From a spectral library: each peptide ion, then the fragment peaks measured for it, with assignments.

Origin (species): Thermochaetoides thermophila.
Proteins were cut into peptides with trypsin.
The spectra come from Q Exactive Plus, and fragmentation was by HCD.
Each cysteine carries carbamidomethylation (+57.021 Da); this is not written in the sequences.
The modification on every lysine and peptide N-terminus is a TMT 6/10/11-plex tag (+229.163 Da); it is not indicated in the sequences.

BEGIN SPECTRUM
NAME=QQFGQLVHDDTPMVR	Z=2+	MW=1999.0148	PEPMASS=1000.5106
[603.327,100] "y5"
[248.180,45]
[991.999,41] "prec-NH3++"
[230.170,40] "intact tag"
[718.353,39] "y6"
[1030.586,37] "b7"
[1397.702,37] "b10"
[931.519,35] "b6"
[358.227,30] "b1"
[818.433,30] "b5"
[173.463,29]
[486.286,25] "b2"
[175.118,25] "y1"
[1367.667,20] "y12"
[1282.675,17] "b9"
[173.473,17]
[330.232,15] "a1"
[559.301,15]
[970.443,15] "y8"
[1845.895,15]
[1514.733,14] "y13"
[690.376,12] "b4"
[1929.801,11]
[978.493,11]
[1844.906,11]
[502.279,11] "y4"
[1069.514,10] "y9"
[633.357,10] "b3"
[1182.584,10] "y10"
[750.382,9]
[707.403,9]
[833.377,8] "y7"
[991.502,8] "prec-H2O++"
[1642.793,8] "y14"
[982.985,8]
[1928.576,8]
[111.168,7]
[605.358,7] "a3"
[799.397,7]
[397.601,7]
[111.223,7]
[921.947,7]
[136.075,7]
[173.149,7]
[789.905,7]
[1928.907,7]
[606.343,7]
[979.515,7]
[813.387,7] "y14-NH3++"
[1220.601,7]
[397.570,7]
[505.198,7]
[1290.625,6]
[110.071,6] "imm(H)"
[740.873,6] "b11-H2O++"
[970.000,6]
[953.408,6] "y8-NH3"
[1362.552,6]
[1518.416,6]
[158.092,6] "y1-NH3"
[793.405,6]
[1929.463,6]
[384.145,6]
[1452.258,6]
END SPECTRUM
P(correct): 99%

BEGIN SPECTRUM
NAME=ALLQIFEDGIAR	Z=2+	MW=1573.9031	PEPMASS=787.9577
[416.261,100] "y4"
[1114.555,93]
[1162.661,77]
[534.344,65]
[527.374,59] "b3"
[414.290,59] "b2"
[649.370,48]
[655.433,46] "b4"
[1227.640,46]
[230.170,46] "intact tag"
[376.275,42]
[301.206,42] "b1"
[981.518,41]
[1419.794,40]
[1159.654,39] "b8"
[748.439,38]
[768.517,35] "b5"
[1161.626,33] "y10"
[120.080,32] "imm(F)"
[1418.785,31]
[298.139,30]
[1417.788,29]
[175.119,28] "y1"
[1023.557,28]
[814.450,28]
[283.128,28]
[447.312,27]
[641.418,27]
[316.165,26]
[301.138,25]
[1048.541,23] "y9"
[1274.708,23] "y11"
[227.102,22]
[827.480,22]
[662.403,22]
[484.323,20]
[698.438,19]
[807.400,19] "y7"
[369.176,18]
[1233.693,18]
[847.507,17]
[920.481,17] "y8"
[173.467,17]
[415.232,17]
[1080.588,16]
[1216.675,16] "b9"
[273.211,15] "a1"
[809.470,15]
[531.288,15] "y5"
[679.306,14]
[918.544,13]
[915.587,13] "b6"
[516.244,12]
[570.381,12]
[386.295,11] "a2"
[592.350,11]
[1211.627,11]
[645.376,10]
[779.449,10] "prec-NH3++"
[699.422,10]
[1044.628,10] "b7"
[488.249,10]
[288.082,10]
[183.149,10]
END SPECTRUM
P(correct): 99%

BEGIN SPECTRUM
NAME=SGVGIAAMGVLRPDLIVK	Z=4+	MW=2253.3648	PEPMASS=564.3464
[669.936,100] "y10++"
[530.312,50] "b4"
[735.456,48] "y11++"
[643.396,44] "b5"
[674.439,42]
[490.317,40]
[603.402,34]
[770.975,32] "y12++"
[714.434,32] "b6"
[785.470,30] "b7"
[376.275,29] "y1"
[437.275,26]
[475.343,26] "y2"
[338.206,18]
[591.891,17] "y8++"
[508.312,17]
[806.493,15] "y13++"
[777.436,13] "b14++"
[833.978,13] "b15++"
[357.720,12]
[641.426,12] "y9++"
[913.590,10] "y6"
[615.402,9] "a5"
[409.280,8]
[104.053,8] "imm(M)"
[701.512,8] "y4"
[173.470,7]
[230.170,6] "intact tag"
[473.291,6] "b3"
[773.507,6]
[322.202,6]
[638.361,6]
[685.482,4]
[310.212,4]
[588.427,4] "y3"
[535.349,4] "y7++"
[882.483,4]
[890.521,4] "b16++"
[657.412,4]
[769.403,3]
[393.238,3]
[669.433,3]
[343.243,3]
[340.149,3]
[1181.738,3]
[171.112,3] "int. GI"
[586.374,3]
[973.531,3] "b9"
[248.180,2]
[374.222,2] "b2"
[529.310,2]
[734.954,2]
[302.204,2]
[175.089,2]
[1184.746,2]
[823.431,2]
[387.256,2]
[721.954,2]
[185.164,2]
[840.437,2]
[120.080,2]
[426.281,2] "int. GVLR"
[751.444,2]
[185.128,2] "int. IA"
END SPECTRUM
P(correct): 99%